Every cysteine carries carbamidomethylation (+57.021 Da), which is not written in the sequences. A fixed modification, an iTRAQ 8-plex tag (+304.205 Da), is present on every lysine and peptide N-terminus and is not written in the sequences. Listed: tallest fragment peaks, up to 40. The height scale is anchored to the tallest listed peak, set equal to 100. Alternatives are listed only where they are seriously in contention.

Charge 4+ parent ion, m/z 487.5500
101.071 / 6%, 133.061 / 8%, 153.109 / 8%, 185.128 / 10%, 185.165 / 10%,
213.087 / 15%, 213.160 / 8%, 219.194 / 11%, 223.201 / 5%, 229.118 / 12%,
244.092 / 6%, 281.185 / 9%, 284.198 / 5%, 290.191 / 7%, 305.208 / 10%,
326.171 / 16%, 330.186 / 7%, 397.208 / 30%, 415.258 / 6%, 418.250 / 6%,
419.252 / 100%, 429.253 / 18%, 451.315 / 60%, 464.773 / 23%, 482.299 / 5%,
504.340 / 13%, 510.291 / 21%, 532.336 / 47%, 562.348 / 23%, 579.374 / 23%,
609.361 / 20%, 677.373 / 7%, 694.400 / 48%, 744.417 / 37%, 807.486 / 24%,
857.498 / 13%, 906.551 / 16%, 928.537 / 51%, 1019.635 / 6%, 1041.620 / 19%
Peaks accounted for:
m/z 451.315: y1
m/z 579.374: y2
m/z 290.191: y2 2+
m/z 694.400: y3
m/z 807.486: y4
m/z 906.551: y5
m/z 1019.635: y6
m/z 419.252: b1
m/z 532.336: b2
m/z 744.417: b4
m/z 857.498: b5
m/z 928.537: b6
m/z 1041.620: b7
m/z 562.348: y2-NH3
m/z 677.373: y3-NH3
m/z 504.340: a2
m/z 185.128: internal IA
m/z 185.165: internal IV-CO
m/z 213.087: internal PD
m/z 213.160: internal IV
m/z 229.118: internal DI
m/z 244.092: internal DQ
m/z 284.198: internal AIV
m/z 326.171: internal LPD
m/z 397.208: internal PDIA
m/z 510.291: internal PDIAI
m/z 609.361: internal PDIAIV
m/z 101.071: imm(Q)
Plausible peptides: {"NLPDIAIVIDQK": "99%"}
Modified residues: only the fixed ones
Chemical formula: C74[13C]14H151N21[15N]2O25
Calculated monoisotopic mass: 1946.1662 Da
Mass error: +2.4 ppm
Share of listed intensity explained: 85%
Bond coverage: 10 of 11
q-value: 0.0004
Source protein: Small ribosomal subunit protein uS2c (rps2, A0T0E0)
Residues: 156-167
Neutral mass: 1946.171 Da
Stretches of unproven order: P3-D4

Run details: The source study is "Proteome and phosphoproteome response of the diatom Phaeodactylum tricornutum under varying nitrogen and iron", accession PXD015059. Organism of origin: Phaeodactylum tricornutum. The digestion used trypsin. Spectrometer: LTQ Orbitrap Velos.